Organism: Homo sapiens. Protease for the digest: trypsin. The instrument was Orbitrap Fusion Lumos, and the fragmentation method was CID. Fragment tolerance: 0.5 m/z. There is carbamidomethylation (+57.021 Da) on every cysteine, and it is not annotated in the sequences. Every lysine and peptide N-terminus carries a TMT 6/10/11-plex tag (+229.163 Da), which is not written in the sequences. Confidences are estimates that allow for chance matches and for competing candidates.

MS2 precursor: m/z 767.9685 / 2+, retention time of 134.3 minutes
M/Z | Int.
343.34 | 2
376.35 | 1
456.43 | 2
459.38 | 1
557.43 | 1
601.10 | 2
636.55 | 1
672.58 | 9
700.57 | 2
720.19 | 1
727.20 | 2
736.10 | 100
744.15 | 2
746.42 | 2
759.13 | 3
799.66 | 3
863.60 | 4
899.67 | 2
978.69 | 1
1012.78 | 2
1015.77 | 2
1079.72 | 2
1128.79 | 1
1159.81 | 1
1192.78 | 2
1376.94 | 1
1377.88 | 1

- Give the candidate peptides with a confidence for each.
  LLTDVQLM(ox)K, probability 99%

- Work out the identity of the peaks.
  - 672.58: b4
- 863.60: y5
- 759.13: precursor-H2O++
- 1079.72: y7
- 899.67: b6
- 456.43: b2
- 343.34: b1
- 376.35: y1
- 1159.81: b8

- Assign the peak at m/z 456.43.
  The identity of the m/z 456.43 peak is b2: the first 2 residues (LL), charge 1+.